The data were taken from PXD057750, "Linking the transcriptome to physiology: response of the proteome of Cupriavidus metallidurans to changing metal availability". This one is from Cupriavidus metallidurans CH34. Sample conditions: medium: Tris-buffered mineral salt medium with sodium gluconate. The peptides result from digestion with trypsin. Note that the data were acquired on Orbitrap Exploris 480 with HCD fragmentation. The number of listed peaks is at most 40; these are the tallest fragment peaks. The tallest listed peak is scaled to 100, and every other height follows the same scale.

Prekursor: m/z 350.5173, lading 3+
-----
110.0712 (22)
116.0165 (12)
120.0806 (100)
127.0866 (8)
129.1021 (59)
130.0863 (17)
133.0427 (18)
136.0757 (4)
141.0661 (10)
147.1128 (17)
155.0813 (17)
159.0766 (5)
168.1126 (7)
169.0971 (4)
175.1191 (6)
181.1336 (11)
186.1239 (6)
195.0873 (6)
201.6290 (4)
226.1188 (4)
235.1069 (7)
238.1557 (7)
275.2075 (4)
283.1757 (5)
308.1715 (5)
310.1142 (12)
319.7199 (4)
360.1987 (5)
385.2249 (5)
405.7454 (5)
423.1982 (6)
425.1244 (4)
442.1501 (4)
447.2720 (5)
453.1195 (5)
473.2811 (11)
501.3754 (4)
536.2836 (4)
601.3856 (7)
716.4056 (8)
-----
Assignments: y1 (175.1191) | y3 (360.1987) | y4 (473.2811) | y6 (716.4056) | a2 (159.0766) | imm. F (120.0806)
Interpretation: ADFDKLNAR, 99%
Molecular formula: C45H72N14O15
Monoisotopic mass: 1048.5302 Da
Bonds covered: 4 of 8
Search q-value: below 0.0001
Stretches of unproven order: A1-F3, D4-K5, N7-A8